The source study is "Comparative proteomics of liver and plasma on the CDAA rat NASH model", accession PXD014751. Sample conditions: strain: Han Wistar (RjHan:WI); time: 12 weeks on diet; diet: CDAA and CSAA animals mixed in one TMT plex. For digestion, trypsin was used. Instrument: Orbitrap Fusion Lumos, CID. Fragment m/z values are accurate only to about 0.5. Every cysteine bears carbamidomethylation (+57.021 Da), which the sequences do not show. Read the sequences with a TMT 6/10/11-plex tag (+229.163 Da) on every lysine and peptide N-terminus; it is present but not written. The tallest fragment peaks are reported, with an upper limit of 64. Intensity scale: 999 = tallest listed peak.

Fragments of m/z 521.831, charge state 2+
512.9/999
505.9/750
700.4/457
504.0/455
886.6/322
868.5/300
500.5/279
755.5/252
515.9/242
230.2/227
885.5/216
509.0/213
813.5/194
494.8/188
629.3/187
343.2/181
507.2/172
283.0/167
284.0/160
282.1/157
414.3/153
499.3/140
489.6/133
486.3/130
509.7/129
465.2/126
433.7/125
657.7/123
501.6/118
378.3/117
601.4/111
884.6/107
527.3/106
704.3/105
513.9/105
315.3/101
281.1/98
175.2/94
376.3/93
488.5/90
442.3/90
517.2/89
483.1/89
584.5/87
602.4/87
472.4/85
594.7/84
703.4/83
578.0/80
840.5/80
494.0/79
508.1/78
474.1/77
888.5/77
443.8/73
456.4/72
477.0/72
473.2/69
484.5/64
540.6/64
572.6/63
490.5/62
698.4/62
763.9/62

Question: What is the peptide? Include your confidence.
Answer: IALGNGLR - 99%

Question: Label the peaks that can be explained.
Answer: 512.9 [precursor-H2O++] | 700.4 [y(7)+] | 868.5 [b(7)+] | 755.5 [b(6)+] | 230.2 [y(4)++] | 629.3 [y(6)+] | 343.2 [b(1)+] | 414.3 [b(2)+] | 499.3 [a(3)+] | 527.3 [b(3)+] | 315.3 [a(1)+] | 175.2 [y(1)+] | 840.5 [a(7)+] | 698.4 [b(5)+]

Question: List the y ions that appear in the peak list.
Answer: y1, y4, y6 and y7.

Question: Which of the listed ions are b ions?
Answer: b1, b2, b3, b5, b6 and b7.

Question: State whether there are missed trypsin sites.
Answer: Missed cleavages: none.